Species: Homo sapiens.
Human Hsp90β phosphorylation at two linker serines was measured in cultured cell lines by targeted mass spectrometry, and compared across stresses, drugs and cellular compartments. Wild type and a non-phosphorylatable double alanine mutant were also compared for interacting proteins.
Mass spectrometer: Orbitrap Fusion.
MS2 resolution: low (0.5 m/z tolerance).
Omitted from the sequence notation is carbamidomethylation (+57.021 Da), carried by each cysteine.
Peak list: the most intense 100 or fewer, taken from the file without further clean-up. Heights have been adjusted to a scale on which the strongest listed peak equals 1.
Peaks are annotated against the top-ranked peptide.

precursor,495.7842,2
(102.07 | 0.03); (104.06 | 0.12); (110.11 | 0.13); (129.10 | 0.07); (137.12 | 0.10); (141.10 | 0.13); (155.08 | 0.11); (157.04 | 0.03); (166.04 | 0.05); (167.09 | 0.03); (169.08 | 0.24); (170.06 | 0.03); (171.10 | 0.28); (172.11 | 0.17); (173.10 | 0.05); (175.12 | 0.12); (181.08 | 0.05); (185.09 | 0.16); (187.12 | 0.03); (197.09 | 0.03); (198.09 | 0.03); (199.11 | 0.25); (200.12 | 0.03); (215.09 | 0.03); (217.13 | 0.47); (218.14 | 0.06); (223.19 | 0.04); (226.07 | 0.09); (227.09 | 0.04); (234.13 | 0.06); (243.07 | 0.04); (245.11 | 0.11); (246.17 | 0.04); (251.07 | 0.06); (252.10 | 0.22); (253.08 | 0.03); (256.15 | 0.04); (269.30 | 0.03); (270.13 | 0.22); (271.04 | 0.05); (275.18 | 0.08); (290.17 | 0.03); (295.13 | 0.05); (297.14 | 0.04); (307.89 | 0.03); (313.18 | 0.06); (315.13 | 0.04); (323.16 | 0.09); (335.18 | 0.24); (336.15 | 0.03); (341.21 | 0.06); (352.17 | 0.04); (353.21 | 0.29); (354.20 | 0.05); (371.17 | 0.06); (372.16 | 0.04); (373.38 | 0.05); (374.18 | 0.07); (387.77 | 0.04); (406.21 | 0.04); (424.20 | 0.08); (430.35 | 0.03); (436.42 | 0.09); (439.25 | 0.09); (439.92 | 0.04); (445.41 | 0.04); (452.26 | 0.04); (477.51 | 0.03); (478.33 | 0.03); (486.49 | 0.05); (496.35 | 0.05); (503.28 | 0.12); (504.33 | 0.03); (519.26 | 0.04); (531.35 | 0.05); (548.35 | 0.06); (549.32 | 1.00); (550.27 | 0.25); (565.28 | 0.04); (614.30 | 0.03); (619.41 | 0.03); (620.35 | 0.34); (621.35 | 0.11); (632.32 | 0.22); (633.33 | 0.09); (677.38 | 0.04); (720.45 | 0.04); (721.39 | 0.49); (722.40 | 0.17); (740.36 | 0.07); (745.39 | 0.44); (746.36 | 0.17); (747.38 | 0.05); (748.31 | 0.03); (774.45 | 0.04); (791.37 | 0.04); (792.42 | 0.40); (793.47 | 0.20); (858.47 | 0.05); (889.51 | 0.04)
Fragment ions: a2 (171.10), b2-18 (181.08), y1 (185.09), b2 (199.11), b3-18 (252.10), y2 (256.15), b3 (270.13), y5^2+ (275.18), y3-18 (335.18), y3 or b4-18 (353.21), b4 (371.17), b5-18 (424.20), y9-18^2+ (436.42), y4 (452.26), y5 (549.32), y5 M+1 (550.27), y6 (620.35), y6 M+1 (621.35), y7 (721.39), y7 M+1 (722.40), y8-18 (774.45), y8 (792.42), y8 M+1 (793.47), y9 (889.51)
Top candidate: TPATAPVPAR(+10), high
PTMs: a heavy SILAC label on R10; Calculated mass: 989.5533 Da; Precursor error: +0.5 ppm; Protein match: DNA repair protein XRCC1 (XRCC1, P18887); Organism: Homo sapiens; Measured neutral mass: 989.554 Da; Order not fixed by the main ion series: V7-P8